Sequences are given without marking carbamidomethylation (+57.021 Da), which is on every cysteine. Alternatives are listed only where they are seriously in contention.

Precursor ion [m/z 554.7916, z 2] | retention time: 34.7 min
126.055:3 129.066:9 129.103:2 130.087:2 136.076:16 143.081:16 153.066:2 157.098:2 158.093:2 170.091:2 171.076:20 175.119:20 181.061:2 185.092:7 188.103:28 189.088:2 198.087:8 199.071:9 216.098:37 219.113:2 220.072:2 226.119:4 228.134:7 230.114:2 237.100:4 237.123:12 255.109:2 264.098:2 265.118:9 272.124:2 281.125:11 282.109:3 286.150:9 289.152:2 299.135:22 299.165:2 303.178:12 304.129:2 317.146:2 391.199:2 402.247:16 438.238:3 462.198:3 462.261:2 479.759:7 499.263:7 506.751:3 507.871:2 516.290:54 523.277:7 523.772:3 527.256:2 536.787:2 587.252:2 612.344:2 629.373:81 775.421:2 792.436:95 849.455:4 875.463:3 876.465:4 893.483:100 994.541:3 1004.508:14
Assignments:
175.12,y(1)
303.18,y(2)
402.25,y(3)
516.29,y(4)
629.37,y(5)
792.44,y(6)
893.48,y(7)
994.54,y(8)
216.10,b(2)
317.15,b(3)
158.09,y(1)-NH3
286.15,y(2)-NH3
499.26,y(4)-NH3
612.34,y(5)-NH3
876.47,y(7)-NH3
438.24,y(7)-H2O 2+
198.09,b(2)-H2O
199.07,b(2)-NH3
299.14,b(3)-H2O
462.20,b(4)-H2O
188.10,a(2)
289.15,a(3)
228.13,int. LN
237.12,int. TY-CO
265.12,int. TY
391.20,int. YLN
136.08,imm Y
Call: NTTYLNVQR
Posterior probability: 99%
Modified residues: none
Elemental formula: C47H77N15O16
Calculated monoisotopic mass: 1107.5673 Da
Mass error: +1.2 ppm
Share of listed intensity explained: 78%
Taxon: Homo sapiens
Observed mass: 1107.569 Da

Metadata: The sample comes from Homo sapiens. The peptide ions were fragmented by HCD.